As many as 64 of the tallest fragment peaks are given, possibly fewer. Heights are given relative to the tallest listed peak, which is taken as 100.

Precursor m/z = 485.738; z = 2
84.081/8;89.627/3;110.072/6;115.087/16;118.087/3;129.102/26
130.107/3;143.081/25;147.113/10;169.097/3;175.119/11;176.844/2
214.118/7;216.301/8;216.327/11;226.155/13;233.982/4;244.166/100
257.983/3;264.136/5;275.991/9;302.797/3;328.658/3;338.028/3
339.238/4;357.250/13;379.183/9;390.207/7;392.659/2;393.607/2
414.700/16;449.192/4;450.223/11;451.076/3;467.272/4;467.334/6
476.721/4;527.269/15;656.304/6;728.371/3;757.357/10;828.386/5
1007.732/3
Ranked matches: {"AAATEHSQR": 0.99}
Modified residues: none | Molecular formula: C38H63N15O15 | Calculated mass: 969.4628 Da | Explained intensity: 37% | Cleavages seen: 7 of 8 | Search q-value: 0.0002 | Protein: 26S proteasome non-ATPase regulatory subunit 3 (Psmd3, P14685) | Location: 53-61 | Taxon: Mus musculus | Precursor neutral mass: 969.461 Da
Peak annotations: 175.12 [y1], 390.21 [y3], 527.27 [y4], 264.14 [y4^2], 656.30 [y5], 328.66 [y5^2], 757.36 [y6], 379.18 [y6^2], 828.39 [y7], 414.70 [y7^2], 450.22 [y8^2], 143.08 [b2], 214.12 [b3], 115.09 [a2], 110.07 [immonium H]

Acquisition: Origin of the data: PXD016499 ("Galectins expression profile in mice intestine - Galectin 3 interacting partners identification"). The sample was sourced from Mus musculus. Experimental condition: strain: C57BL/6; material: jejunum enterocytes. The peptides result from digestion with trypsin. Fragmentation by HCD.